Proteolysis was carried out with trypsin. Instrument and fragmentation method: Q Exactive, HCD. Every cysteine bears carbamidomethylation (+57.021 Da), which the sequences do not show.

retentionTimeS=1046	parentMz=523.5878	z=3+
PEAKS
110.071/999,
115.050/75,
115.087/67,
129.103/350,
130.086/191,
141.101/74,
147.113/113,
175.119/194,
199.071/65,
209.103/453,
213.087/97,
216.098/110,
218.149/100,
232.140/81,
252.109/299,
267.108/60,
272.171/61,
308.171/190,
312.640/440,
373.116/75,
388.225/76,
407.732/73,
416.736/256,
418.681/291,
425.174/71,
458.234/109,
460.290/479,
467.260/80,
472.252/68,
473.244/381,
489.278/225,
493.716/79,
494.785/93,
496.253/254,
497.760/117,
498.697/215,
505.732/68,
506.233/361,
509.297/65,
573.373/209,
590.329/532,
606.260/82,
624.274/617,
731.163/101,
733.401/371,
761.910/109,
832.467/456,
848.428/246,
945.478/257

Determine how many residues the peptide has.
12 residues long.

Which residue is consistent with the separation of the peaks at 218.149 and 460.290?
The difference is 242.141, which corresponds to lysine (K) with a diglycine remnant of ubiquitin, residue mass 242.138.

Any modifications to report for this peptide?
Yes, record a diglycine remnant of ubiquitin on K10.

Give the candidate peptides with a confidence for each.
* HNKEDPDCIK[GG]AK (high, 99%)

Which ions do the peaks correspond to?
Imm-H = 110.071, b5 = 624.274, y3 = 460.290, b5++ = 312.640, y7++ = 473.244, y5 = 733.401, y1-H2O = 129.103, b2 = 252.109, b7++ = 418.681, y7 = 945.478, y6 = 848.428, b8++ = 498.697, y4 = 573.373, y1-NH3 = 130.086, y1 = 147.113, y2 = 218.149, int. DP = 213.087, b5-H2O = 606.260, int. PDC = 373.116

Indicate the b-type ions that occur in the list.
b2, b5, b7 and b8.

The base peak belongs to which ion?
The annotation at m/z 110.071 is Imm-H, which stands for the immonium ion of histidine.

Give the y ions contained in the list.
y1, y2, y3, y4, y5, y6 and y7.